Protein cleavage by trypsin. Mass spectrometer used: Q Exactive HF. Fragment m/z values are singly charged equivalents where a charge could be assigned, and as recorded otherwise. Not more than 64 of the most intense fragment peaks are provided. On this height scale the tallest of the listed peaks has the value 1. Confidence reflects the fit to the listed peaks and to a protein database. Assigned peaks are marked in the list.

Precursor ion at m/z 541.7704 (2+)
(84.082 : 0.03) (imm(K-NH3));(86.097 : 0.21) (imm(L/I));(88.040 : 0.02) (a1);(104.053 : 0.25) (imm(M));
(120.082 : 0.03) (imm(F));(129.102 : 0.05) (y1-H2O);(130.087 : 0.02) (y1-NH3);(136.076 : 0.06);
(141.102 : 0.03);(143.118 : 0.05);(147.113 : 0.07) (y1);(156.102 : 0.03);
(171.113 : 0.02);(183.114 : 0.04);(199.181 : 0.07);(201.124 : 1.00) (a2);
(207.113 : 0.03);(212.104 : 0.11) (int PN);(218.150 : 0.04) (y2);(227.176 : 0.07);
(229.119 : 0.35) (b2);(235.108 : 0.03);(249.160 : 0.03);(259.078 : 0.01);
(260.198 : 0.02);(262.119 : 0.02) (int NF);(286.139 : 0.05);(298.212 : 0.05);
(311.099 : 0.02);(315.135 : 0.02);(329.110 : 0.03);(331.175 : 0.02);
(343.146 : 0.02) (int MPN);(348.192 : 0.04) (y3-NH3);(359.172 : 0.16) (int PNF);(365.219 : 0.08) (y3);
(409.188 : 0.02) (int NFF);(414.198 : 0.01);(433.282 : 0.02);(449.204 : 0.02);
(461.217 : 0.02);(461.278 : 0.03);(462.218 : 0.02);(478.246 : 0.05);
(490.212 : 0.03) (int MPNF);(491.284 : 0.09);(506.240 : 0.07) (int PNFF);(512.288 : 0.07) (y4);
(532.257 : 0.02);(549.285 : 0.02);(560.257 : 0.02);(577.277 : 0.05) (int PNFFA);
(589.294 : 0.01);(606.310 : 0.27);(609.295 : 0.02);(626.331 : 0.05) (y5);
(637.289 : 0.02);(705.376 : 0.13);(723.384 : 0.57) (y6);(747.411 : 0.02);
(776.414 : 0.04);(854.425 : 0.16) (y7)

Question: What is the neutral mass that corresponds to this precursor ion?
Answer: 1081.526 Da, where the mass equals 2 times (m/z − 1.00728).

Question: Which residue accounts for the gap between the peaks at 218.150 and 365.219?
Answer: They sit 147.069 apart, and that matches phenylalanine (F) (residue mass 147.068).

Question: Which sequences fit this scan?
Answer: DIMPNFFAK (99%)

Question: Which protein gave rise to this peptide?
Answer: Uncharacterized protein (SMACR_08935, A0A8S8ZPW9), residues 379 to 387.

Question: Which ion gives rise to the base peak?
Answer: You are looking at a2 at m/z 201.124, which corresponds to the first 2 residues (DI), charge 1+, minus CO.

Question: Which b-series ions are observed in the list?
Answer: b2.